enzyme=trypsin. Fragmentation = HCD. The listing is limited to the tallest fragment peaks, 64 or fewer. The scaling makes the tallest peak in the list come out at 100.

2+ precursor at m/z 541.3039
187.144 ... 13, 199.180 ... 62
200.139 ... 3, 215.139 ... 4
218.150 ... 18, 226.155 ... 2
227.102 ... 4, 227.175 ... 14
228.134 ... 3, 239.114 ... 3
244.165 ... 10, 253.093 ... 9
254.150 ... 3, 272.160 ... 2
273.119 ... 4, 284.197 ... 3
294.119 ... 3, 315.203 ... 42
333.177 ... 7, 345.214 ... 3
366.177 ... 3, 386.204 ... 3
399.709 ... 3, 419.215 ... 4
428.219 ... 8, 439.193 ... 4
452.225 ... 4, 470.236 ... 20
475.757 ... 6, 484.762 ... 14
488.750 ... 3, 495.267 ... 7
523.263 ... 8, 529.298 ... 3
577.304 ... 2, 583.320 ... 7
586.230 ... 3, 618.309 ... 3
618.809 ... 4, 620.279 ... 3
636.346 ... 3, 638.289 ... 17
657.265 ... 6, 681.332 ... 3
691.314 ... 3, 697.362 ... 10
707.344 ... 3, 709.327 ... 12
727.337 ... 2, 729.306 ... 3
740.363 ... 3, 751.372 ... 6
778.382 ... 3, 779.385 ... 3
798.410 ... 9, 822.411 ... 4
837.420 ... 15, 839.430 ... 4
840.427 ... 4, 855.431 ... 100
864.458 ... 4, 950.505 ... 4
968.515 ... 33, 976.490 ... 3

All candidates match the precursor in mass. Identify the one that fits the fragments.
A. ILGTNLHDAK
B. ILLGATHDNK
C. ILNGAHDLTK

Which one? A, ILGTNLHDAK. The counts of b and y ions that match are 14 for A, 5 for B and 5 for C.

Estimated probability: 0.99
Labelled peaks: 855.431: y8, 199.180: a2, 968.515: y9, 470.236: y4, 218.150: y2, 837.420: y8-H2O, 227.175: b2, 484.762: y9++, 697.362: y6, 253.093: int HD, 798.410: y7, 428.219: y8++, 333.177: y3, 583.320: y5, 475.757: y9-H2O++, 950.505: y9-H2O, 864.458: b8, 452.225: y4-H2O, 419.215: y8-H2O++, 273.119: int GTN, 200.139: y2-H2O, 386.204: int LGTN, 399.709: y7++, 284.197: b3, 366.177: int LHD, 254.150: int LGT-H2O, 228.134: int NL, 272.160: int LGT